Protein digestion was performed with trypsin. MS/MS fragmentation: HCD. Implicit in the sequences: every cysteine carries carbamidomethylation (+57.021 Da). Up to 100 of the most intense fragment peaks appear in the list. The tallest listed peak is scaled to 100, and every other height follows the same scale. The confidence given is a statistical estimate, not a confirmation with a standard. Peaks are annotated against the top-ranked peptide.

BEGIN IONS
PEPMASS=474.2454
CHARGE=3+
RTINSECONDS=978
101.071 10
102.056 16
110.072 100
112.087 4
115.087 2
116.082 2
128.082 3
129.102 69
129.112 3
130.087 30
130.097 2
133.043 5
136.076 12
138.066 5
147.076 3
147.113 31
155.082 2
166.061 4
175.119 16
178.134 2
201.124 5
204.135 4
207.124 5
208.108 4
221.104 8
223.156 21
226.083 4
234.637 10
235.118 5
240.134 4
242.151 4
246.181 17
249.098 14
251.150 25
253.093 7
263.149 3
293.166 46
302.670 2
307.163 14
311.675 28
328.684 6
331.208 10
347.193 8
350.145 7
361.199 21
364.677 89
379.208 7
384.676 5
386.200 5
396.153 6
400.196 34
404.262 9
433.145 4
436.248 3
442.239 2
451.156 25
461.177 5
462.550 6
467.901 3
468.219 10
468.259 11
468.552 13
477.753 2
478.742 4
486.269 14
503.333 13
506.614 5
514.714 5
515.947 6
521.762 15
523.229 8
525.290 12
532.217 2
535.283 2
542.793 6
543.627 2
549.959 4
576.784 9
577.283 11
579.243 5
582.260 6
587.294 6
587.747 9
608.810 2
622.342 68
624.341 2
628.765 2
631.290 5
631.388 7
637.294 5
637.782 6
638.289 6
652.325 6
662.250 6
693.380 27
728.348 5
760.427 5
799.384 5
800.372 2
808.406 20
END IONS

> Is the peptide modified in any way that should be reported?
Nope.

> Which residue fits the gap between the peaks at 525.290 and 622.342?
The distance between the peaks is 97.052, which fits the residue mass of proline (P), 97.053.

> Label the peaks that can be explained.
175.119 is y1 +R | 331.208 is y3 +GV | 234.637 is y4++ +H | 525.290 is y5 +G | 263.149 is y5++ | 622.342 is y6 +P | 311.675 is y6++ | 693.380 is y7 +A | 347.193 is y7++ | 808.406 is y8 +D | 521.762 is y10++ +PH | 251.150 is b2 +HL | 379.208 is b3 +Q | 307.163 is b5++ +PH | 728.348 is b6 +D | 364.677 is b6++ | 799.384 is b7 +A | 400.196 is b7++ | 576.784 is y11-H2O++ | 577.283 is y11-NH3++ | 361.199 is b3-H2O | 223.156 is a2 | 155.082 is internal PG | 207.124 is internal PH-CO | 235.118 is internal PH | 242.151 is internal LQ | 253.093 is internal HD | 350.145 is internal PHD | 101.071 is immonium Q | 110.072 is immonium H | 112.087 is immonium R-NH3 | 129.112 is immonium R

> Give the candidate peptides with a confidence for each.
  HLQPHDAPGHGVR	99%